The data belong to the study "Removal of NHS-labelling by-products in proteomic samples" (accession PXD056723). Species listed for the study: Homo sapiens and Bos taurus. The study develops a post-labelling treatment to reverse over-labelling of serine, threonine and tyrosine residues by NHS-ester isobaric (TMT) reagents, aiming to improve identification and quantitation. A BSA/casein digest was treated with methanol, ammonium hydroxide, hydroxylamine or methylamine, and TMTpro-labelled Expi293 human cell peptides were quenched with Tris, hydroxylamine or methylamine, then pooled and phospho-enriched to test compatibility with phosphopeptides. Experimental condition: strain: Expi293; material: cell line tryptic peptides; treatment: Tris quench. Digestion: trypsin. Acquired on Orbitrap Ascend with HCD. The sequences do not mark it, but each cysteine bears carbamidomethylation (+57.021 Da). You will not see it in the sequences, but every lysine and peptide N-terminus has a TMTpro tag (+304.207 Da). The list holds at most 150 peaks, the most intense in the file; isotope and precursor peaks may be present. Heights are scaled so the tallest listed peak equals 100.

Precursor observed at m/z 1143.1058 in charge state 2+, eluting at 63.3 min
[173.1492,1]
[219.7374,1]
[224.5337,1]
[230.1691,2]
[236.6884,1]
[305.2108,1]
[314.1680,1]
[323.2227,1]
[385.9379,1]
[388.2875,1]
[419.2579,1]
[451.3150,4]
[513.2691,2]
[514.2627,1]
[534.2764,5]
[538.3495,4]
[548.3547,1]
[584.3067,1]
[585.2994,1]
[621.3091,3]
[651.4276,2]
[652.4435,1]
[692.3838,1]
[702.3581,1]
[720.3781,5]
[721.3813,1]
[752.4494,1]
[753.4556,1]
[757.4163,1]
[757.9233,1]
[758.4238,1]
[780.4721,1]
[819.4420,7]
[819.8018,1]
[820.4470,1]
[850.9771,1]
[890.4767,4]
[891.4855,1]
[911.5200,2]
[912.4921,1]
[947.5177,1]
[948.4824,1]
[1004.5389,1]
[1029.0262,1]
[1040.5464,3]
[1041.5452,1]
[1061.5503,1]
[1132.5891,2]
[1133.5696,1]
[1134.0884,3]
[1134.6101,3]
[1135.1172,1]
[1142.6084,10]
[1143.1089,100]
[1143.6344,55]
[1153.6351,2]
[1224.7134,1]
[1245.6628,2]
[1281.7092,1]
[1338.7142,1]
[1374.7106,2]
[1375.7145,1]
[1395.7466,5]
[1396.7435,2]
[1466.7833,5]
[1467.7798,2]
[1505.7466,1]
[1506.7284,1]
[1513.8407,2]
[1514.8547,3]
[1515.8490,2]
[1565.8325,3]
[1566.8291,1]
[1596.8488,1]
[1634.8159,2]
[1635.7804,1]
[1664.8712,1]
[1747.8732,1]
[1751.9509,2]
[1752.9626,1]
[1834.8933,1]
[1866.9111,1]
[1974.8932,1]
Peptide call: NDSVVAGGGAIEMELSK
Estimated confidence: near certain, 99%
Monoisotopic mass: 2284.2230 Da
Precursor neutral mass: 2284.197 Da
Residues the ladder does not order: none
Labelled peaks: 305.21 (whole tag) | 314.17 (internal-AIE) | 419.26 (b1) | 451.32 (y1) | 534.28 (b2) | 538.35 (y2) | 621.31 (b3) | 651.43 (y3) | 692.38 (a4) | 702.36 (b4-18) | 720.38 (b4) | 721.38 (b4+i) | 780.47 (y4) | 819.44 (b5) | 820.45 (b5+i) | 890.48 (b6) | 891.49 (b6+i) | 911.52 (y5) | 947.52 (b7) | 1004.54 (b8) | 1040.55 (y6) | 1041.55 (y6+i) | 1061.55 (b9) | 1132.59 (b10) | 1134.09 (precursor-18(2+)) | 1134.61 (precursor-17(2+)) | 1135.12 (precursor-17(2+)+i) | 1143.11 (precursor(2+)) | 1153.64 (y7) | 1245.66 (b11) | 1281.71 (y9) | 1338.71 (y10) | 1374.71 (b12) | 1375.71 (b12+i) | 1395.75 (y11) | 1396.74 (y11+i) | 1466.78 (y12) | 1467.78 (y12+i) | 1505.75 (b13) | 1565.83 (y13) | 1566.83 (y13+i) | 1634.82 (b14) | 1747.87 (b15) | 1751.95 (y15) | 1752.96 (y15+i) | 1834.89 (b16)